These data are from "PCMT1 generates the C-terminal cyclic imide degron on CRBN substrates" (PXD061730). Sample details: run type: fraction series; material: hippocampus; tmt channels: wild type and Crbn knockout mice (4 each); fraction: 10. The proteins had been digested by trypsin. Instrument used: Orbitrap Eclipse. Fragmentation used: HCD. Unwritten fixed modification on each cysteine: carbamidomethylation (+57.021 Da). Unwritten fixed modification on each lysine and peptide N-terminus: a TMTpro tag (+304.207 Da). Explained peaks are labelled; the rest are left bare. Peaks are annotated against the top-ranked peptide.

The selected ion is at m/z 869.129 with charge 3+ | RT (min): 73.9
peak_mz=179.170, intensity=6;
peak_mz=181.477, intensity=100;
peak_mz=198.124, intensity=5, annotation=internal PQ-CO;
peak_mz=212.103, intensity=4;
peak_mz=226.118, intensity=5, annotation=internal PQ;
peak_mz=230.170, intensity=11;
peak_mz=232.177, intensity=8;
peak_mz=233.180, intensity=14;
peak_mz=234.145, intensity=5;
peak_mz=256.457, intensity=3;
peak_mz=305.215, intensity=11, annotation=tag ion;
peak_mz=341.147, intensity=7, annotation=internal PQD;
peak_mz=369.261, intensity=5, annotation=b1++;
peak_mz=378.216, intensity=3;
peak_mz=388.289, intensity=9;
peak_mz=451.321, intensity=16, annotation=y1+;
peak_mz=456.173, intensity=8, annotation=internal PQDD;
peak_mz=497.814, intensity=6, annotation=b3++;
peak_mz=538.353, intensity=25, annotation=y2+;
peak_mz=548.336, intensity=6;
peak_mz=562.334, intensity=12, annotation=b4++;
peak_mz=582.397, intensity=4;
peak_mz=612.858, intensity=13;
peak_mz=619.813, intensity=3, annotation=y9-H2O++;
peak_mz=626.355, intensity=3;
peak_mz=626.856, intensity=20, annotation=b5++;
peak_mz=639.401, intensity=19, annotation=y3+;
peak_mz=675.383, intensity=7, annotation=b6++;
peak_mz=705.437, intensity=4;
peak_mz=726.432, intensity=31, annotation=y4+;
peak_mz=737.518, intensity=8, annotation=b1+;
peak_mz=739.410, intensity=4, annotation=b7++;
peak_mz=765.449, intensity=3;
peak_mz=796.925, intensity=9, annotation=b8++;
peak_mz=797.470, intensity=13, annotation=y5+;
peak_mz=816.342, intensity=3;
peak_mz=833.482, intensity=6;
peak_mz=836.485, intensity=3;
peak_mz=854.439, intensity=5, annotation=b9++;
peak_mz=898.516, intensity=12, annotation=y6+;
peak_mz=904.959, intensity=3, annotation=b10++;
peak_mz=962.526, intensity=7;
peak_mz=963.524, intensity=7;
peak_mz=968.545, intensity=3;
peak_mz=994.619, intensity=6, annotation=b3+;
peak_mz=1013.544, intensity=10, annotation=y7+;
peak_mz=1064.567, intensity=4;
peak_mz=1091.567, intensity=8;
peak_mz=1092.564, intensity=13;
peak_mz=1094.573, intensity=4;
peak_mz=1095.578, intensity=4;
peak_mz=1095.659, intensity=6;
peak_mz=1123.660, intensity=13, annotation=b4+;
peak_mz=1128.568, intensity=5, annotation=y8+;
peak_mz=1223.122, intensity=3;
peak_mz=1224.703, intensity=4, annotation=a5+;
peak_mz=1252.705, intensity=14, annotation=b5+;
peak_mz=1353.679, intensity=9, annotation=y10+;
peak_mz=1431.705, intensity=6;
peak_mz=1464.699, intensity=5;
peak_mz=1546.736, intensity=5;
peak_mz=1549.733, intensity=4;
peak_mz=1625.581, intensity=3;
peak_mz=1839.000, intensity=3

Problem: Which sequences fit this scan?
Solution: KQEEEPQDDTASTSK
Certainty: very strong, 99%